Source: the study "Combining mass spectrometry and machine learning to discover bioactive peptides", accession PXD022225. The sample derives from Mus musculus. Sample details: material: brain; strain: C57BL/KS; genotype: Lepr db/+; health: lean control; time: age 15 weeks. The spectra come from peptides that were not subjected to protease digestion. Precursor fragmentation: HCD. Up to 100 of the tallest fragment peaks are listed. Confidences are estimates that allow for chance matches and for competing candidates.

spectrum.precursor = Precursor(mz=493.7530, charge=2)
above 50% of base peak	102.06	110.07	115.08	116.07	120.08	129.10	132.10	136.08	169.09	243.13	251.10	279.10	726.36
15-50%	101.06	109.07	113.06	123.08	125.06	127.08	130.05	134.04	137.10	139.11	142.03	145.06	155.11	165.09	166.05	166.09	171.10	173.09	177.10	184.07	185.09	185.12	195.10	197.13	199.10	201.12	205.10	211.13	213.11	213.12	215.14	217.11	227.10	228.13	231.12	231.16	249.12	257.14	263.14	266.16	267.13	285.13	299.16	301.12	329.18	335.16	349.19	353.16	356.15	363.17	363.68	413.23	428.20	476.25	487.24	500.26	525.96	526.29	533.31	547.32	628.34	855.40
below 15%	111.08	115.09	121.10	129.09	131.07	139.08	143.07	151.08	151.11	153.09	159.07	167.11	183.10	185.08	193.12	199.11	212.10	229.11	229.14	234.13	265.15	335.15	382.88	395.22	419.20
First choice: KHFSPEEL
Posterior probability: 98%
Competing matches: none close
Modified residues: none
Calculated monoisotopic mass: 985.4869 Da
Mass error: +4.6 ppm
Intensity explained: 26%
Organism: Mus musculus
Precursor neutral mass: 985.491 Da
Stretches of unproven order: K1-H2
Fragment matches:
102.06  Imm-E
110.07  Imm-H
120.08  Imm-F
132.10  y1
243.13  y2-H2O
266.16  b2
299.16  b5(2+)
356.15  internal-PEE
363.68  b6(2+)
395.22  b3-H2O
413.23  b3
419.20  b7-H2O(2+)
428.20  b7(2+)
487.24  y4
500.26  b4
726.36  b6
855.40  b7